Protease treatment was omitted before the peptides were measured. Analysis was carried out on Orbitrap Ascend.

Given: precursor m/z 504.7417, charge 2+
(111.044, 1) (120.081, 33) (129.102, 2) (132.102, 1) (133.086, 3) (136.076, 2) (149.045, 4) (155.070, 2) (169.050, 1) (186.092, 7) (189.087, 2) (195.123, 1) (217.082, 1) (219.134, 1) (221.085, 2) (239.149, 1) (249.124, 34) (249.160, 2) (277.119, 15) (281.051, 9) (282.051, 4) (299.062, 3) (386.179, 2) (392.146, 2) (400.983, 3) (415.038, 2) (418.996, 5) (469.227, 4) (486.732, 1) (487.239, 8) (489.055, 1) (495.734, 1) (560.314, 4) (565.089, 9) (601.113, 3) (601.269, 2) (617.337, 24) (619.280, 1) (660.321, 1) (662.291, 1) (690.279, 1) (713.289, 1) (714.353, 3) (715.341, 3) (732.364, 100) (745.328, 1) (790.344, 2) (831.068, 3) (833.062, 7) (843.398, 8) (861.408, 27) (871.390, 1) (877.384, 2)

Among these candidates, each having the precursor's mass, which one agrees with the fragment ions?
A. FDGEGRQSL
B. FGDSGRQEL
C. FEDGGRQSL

C, namely FEDGGRQSL. Matches among the b and y ions: 7 for A, 3 for B and 11 for C.

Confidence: 99%
Annotated peaks: 120.081: imm F | 132.102: y1 | 219.134: y2 | 249.124: a2 | 277.119: b2 | 386.179: internal DGGR | 392.146: b3 | 495.734: prec-H2O(2+) | 560.314: y5 | 617.337: y6 | 662.291: b6 | 714.353: y7-H2O | 715.341: y7-NH3 | 732.364: y7 | 790.344: b7 | 843.398: y8-H2O | 861.408: y8 | 877.384: b8